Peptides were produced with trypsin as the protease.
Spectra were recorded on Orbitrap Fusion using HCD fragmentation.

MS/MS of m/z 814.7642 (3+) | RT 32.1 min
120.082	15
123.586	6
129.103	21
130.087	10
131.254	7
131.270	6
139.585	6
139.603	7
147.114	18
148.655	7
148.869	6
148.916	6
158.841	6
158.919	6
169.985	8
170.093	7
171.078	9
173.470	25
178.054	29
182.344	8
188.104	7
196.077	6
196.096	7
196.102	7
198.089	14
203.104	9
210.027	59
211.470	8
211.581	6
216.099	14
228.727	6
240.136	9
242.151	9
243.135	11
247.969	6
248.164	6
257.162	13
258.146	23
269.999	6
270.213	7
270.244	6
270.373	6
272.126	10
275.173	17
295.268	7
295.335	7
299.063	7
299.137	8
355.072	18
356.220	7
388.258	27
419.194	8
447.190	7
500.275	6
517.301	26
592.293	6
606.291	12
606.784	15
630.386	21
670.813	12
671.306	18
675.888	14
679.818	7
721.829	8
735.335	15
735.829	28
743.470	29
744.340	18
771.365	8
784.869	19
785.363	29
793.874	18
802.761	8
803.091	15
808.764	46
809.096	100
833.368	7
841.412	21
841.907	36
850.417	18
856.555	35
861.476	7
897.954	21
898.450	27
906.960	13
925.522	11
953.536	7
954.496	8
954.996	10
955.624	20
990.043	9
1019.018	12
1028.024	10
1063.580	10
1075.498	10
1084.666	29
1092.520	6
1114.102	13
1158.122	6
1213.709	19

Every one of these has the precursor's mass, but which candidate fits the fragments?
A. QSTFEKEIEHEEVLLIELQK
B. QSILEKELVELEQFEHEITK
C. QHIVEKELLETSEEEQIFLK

A fits best. How many b and y ions match? 24 for A, 4 for B and 2 for C.

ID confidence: 0.99
Fragment assignments: 809.096: p-NH3^3+, 808.764: p-H2O^3+, 841.907: b(14)-NH3^2+, 856.555: y(7), 785.363: b(13)-NH3^2+, 1084.666: y(9), 743.470: y(6), 735.829: b(12)-NH3^2+, 898.450: b(15)-NH3^2+, 388.258: y(3), 517.301: y(4), 258.146: y(2)-NH3, 129.103: y(1)-H2O, 630.386: y(5), 897.954: b(15)-H2O^2+, 841.412: b(14)-H2O^2+, 955.624: y(8), 1213.709: y(10), 784.869: b(13)-H2O^2+, 850.417: b(14)^2+, 744.340: b(12)^2+, 671.306: b(11)-NH3^2+, 793.874: b(13)^2+, 147.114: y(1), 275.173: y(2), 120.082: imm F, 735.335: b(12)-H2O^2+, 606.784: b(10)-NH3^2+, 675.888: y(11)^2+, 198.089: b(2)-H2O, 216.099: b(2), 906.960: b(15)^2+, 1114.102: y(18)^2+, 257.162: y(2)-H2O, 670.813: b(11)-H2O^2+, 1019.018: b(17)-H2O^2+, 606.291: b(10)-H2O^2+, 925.522: y(15)^2+, 243.135: int EI, 954.996: b(16)-NH3^2+, 130.087: y(1)-NH3, 1075.498: b(9)-NH3, 1028.024: b(17)^2+, 1063.580: y(17)^2+, 242.151: int LQ, 990.043: y(16)^2+, 299.137: b(3)-H2O, 954.496: b(16)-H2O^2+, 356.220: int LIE, 861.476: y(14)^2+, 833.368: b(7)-NH3, 679.818: b(11)^2+, 447.190: b(4)-NH3, 188.104: a(2), 1092.520: b(9), 500.275: y(4)-NH3